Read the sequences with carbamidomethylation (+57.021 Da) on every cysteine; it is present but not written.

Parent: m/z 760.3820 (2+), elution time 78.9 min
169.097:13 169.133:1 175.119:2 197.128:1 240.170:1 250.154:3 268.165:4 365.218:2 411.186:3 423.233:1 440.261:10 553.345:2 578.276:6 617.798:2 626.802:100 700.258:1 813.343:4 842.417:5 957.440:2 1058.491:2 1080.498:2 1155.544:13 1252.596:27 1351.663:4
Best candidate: APVPPTDCEIPPAR - 0.99
Mods: only the fixed ones | Formula: C66H106N18O21S | Explained intensity: 98% | Backbone bonds with an ion: 9 of 13 | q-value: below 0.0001 | Protein's organism: Aquifex aeolicus | Precursor neutral mass: 1518.749 Da
Fragment matches:
mz,ion
175.119,y1
440.261,y4
553.345,y5
842.417,y7
957.440,y8
1058.491,y9
1155.544,y10
578.276,y10++
1252.596,y11
626.802,y11++
1351.663,y12
169.097,b2
268.165,b3
365.218,b4
1080.498,b10
423.233,y4-NH3
617.798,y11-H2O++
250.154,b3-H2O
240.170,a3
169.133,int(PV-CO)
197.128,int(PV)
411.186,int(PPTD)
700.258,int(PPTDCE)

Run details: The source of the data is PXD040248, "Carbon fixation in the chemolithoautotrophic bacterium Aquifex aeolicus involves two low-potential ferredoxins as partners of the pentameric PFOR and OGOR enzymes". In terms of species, the sample is from Aquifex aeolicus. Experimental condition: strain: VF5; material: cells; medium: SME mineral medium with thiosulfate under H2/CO2; time: late exponential phase; extract: total protein extract (5% SDS), S-Trap digestion. Digestion enzyme: trypsin. MS/MS on Q Exactive, fragmentation by HCD.